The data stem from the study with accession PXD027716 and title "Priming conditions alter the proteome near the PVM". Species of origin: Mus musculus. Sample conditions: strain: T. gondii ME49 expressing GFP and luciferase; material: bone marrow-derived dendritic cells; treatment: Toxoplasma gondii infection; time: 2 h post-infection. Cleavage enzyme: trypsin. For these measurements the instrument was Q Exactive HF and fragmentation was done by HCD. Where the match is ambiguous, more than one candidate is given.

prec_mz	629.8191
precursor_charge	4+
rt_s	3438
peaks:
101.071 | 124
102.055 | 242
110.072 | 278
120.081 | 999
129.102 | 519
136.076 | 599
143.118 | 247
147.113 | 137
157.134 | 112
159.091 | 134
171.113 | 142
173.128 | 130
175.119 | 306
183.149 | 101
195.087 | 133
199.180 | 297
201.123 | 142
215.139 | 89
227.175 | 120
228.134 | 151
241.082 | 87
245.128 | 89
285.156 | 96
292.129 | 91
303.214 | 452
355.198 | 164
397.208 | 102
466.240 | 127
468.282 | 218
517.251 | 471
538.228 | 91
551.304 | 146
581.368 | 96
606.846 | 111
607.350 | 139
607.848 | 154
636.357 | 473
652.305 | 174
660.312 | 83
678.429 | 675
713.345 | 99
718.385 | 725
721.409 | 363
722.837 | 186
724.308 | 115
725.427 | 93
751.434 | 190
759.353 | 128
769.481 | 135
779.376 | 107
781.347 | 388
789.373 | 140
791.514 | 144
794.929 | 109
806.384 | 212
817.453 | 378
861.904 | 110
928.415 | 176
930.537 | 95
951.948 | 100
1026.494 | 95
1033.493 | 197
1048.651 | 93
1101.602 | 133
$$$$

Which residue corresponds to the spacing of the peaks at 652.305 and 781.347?
Observed difference: 129.042. Matching residue: glutamate (E). Residue mass: 129.043.

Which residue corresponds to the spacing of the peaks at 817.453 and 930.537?
They sit 113.084 apart, and that matches leucine or isoleucine (L/I) (residue mass 113.084).

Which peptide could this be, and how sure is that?
GHSLAGEEFM[+15.9949]GLGLGNLVSGGVDKR (almost certain, 99%)

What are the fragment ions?
y1 = 175.119 | y2 = 303.214 | y7 = 718.385 | y8 = 817.453 | y9 = 930.537 | y11 = 1101.602 | y11++ = 551.304 | y12++ = 607.848 | y13++ = 636.357 | y15++ = 721.409 | y16++ = 794.929 | b2 = 195.087 | b5 = 466.240 | b7 = 652.305 | b8 = 781.347 | b9 = 928.415 | b10++ = 538.228 | internal GL-CO = 143.118 | internal GL = 171.113 | internal SL-CO = 173.128 | internal SL = 201.123 | internal NL = 228.134 | internal LGN = 285.156 | imm. E = 102.055 | imm. H = 110.072 | imm. F = 120.081

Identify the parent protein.
Brefeldin A-inhibited guanine nucleotide-exchange protein 2 (Arfgef2, A2A5R2), residues 1034 to 1058.

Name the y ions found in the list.
y1, y2, y7, y8, y9, y11, y12, y13, y15 and y16.